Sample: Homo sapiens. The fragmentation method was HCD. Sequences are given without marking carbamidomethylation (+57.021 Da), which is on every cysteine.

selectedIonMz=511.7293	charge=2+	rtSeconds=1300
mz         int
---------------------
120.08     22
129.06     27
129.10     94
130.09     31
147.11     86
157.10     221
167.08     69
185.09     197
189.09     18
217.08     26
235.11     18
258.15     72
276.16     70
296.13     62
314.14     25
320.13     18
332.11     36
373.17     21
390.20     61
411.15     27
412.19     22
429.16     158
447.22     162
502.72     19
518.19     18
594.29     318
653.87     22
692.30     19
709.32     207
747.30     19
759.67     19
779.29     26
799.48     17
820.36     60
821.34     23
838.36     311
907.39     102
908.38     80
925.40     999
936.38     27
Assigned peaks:
120.08: immonium F
129.10: y1-H2O
130.09: y1-NH3
147.11: y1
157.10: a2
167.08: b2-H2O
185.09: b2
189.09: SE-CO internal
217.08: SE internal
258.15: y2-H2O
276.16: y2
296.13: b3-H2O
314.14: b3
320.13: DFG internal
332.11: SED internal
373.17: y3-NH3
390.20: y3
411.15: b4-H2O
429.16: b4
447.22: y4
502.72: precursor-H2O++
594.29: y5
692.30: y6-NH3
709.32: y6
747.30: b7
820.36: y7-H2O
821.34: y7-NH3
838.36: y7
907.39: y8-H2O
925.40: y8
Best candidate: PSEDFGNEK
Assignment confidence: secure
PTMs: none | Formula: C43H63N11O18 | Theoretical neutral mass: 1021.4353 Da | Backbone bonds with an ion: 8 of 8 | Organism: Homo sapiens